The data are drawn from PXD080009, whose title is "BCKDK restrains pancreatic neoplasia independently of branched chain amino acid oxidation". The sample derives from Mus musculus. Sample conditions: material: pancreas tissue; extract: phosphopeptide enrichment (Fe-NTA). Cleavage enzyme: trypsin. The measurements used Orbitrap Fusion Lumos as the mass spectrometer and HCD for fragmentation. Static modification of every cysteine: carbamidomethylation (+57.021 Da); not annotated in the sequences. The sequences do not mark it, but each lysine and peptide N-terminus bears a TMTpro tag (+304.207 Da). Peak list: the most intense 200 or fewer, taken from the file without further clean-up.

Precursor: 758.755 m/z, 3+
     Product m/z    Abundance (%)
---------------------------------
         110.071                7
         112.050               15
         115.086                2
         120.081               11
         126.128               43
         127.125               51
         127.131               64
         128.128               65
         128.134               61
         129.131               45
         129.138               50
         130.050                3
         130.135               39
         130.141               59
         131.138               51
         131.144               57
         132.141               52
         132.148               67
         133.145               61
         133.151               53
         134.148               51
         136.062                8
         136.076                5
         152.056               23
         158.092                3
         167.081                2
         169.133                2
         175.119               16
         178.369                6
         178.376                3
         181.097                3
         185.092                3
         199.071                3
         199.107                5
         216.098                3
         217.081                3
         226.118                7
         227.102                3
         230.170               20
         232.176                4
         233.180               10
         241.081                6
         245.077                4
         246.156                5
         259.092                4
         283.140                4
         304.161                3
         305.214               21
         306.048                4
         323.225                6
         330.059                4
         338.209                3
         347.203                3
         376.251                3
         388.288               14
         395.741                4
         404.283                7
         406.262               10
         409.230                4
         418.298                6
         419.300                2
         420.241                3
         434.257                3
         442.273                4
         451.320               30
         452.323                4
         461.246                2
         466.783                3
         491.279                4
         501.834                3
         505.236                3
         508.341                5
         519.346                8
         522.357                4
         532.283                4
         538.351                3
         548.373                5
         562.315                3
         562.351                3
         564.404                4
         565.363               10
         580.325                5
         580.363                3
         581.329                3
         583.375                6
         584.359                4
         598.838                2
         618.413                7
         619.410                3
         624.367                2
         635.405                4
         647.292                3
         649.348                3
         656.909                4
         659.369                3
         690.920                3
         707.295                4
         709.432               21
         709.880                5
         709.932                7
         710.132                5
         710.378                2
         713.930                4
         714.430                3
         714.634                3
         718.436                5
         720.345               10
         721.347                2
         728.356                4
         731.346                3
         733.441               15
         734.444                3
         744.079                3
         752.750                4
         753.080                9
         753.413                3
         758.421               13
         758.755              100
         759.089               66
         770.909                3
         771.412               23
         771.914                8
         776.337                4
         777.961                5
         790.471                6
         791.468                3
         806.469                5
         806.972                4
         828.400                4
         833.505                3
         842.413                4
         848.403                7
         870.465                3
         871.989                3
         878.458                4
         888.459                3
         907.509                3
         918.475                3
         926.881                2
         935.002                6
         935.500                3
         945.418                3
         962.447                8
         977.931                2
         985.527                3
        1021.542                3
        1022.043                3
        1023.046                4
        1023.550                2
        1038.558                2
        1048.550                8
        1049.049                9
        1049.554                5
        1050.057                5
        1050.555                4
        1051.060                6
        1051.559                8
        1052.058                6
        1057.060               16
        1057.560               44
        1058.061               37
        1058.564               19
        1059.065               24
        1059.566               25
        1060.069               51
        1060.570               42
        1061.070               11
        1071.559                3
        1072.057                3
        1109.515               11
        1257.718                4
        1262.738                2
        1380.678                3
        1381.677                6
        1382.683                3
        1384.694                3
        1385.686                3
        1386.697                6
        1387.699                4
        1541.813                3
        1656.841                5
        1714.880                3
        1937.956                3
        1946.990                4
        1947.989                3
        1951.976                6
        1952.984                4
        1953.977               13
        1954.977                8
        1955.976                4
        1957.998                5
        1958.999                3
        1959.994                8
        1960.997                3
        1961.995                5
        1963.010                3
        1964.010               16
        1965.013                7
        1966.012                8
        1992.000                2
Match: TLVDKFNQGMANTAR (0.99)
Mods: only the fixed ones | Elemental formula: C86[13C]14H166N24[15N]4O29S | Calculated monoisotopic mass: 2273.2447 Da | Bond coverage: 14 of 14 | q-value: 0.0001 | From protein: Protein disulfide isomerase Creld2 (Creld2, Q9CYA0) | Organism: Mus musculus | Neutral mass: 2273.243 Da | Order not fixed by the main ion series: none
Peak identities: precursor 3+ 758.755 | reporter 132.148 | precursor 3+ iso1 759.089 | reporter 128.128 | reporter 127.131 | reporter 128.134 | reporter 133.145 | reporter 130.141 | reporter 131.144 | reporter 133.151 | reporter 132.141 | reporter 134.148 | reporter 131.138 | reporter 127.125 | reporter 129.138 | reporter 129.131 | reporter 126.128 | reporter 130.135 | y11 2+ 771.412 | cleaved tag 305.214 | y1 175.119 | b4 733.441 | y10 1109.515 | imm(F) 120.081 | b1 406.262 | y7 720.345 | precursor-NH3 3+ 753.080 | b2 519.346 | y9 962.447 | y11 2+ iso1 771.914 | b3 618.413 | y8 848.403 | y14 2+ 935.002 | b5 2+ 583.375 | b8 2+ 777.961 | y12 1656.841 | b9 2+ 806.469 | y2 246.156 | y13 2+ 878.458 | b9 2+ iso1 806.972 | b6 2+ 656.909 | y5 532.283 | b7 2+ 713.930 | precursor-H2O 3+ 752.750 | b7 2+ iso1 714.430 | precursor-NH3 3+ iso1 753.413 | b4 iso1 734.444 | y1-NH3 158.092 | b10 2+ 871.989 | y11 1541.813 | y3 347.203 | y14 2+ iso1 935.500 | b11 2+ 907.509 | y9-NH3 945.418 | y7 iso1 721.347 | y4 461.246